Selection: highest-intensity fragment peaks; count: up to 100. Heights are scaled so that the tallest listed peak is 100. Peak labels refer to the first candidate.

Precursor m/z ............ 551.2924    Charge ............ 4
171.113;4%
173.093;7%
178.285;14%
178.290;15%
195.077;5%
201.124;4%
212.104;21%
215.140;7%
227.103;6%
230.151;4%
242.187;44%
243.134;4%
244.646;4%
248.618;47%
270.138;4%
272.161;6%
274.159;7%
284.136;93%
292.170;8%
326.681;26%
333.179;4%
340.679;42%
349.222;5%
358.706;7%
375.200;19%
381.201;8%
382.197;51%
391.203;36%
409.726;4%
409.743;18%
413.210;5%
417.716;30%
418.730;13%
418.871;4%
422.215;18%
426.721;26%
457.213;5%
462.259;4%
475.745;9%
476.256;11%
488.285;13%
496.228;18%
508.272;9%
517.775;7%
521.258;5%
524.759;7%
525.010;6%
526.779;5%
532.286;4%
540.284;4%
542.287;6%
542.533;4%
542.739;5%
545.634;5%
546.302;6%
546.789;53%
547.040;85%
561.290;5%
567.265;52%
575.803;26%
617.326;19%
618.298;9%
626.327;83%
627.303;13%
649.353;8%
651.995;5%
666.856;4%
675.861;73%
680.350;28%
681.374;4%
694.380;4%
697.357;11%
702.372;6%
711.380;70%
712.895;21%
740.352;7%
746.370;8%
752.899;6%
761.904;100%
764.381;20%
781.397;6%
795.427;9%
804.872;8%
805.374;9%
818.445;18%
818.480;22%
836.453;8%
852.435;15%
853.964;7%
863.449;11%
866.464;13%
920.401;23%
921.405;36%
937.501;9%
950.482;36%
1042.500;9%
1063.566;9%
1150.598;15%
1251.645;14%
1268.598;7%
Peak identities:
y3 +GEK	333.179
y5 +TS	521.258
y6 +K	649.353
y7 +D	764.381
y8 +V	863.449
y9 +S	950.482
y9++	475.745
y10 +L	1063.566
y10++	532.286
y11 +S	1150.598
y11++	575.803
y12 +T	1251.645
y12++	626.327
y13++ +V	675.861
y14++ +A	711.380
y15++ +T	761.904
y15+++	508.272
y16++ +L	818.445
y17++ +A	853.964
b3 +RSH	381.201
b4 +D	496.228
b4++	248.618
b5 +A	567.265
b5++	284.136
b6 +L	680.350
b6++	340.679
b7 +T	781.397
b7++	391.203
b8 +A	852.435
b8++	426.721
b9++ +V	476.256
b10++ +T	526.779
y7-H2O	746.370
y12-H2O++	617.326
y13-H2O++	666.856
y14-H2O++	702.372
y15-H2O++	752.899
b7-H2O++	382.197
b8-H2O++	417.716
b10-H2O++	517.775
prec-H2O++++	546.789
prec-NH3++++	547.040
int AV	171.113
int TA	173.093
int VT	201.124
int LT	215.140
int KT	230.151
int TAV	272.161
Candidate peptides:
- RSHDALTAVTSLSVDKTSGEK, 99%
Modifications: none
Calculated monoisotopic mass: 2201.1288 Da
Share of listed intensity explained: 69%
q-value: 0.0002
Source protein: Large ribosomal subunit protein bL32 (rpmF, P0A7N5)
Position in protein: 17-37
Species: Escherichia coli
Neutral mass: 2201.140 Da
Order not shown by the fragments: R1-H3, T17-S18, G19-K21

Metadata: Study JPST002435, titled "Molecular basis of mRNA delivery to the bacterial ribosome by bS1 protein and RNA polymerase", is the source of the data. The sample originates from Escherichia coli. The study examines how the 30S ribosomal subunit is recruited to mRNAs by ribosomal protein bS1 and RNA polymerase, combining cryo-EM, single-molecule fluorescence and whole-cell cross-linking mass spectrometry. These runs are peptide size-exclusion fractions of one cross-linked E. coli sample enriched by RNA polymerase (RpoB) pull-down, each injected once or twice. Protein digestion was performed with trypsin. The measurements used Orbitrap Fusion Lumos as the mass spectrometer and HCD for fragmentation.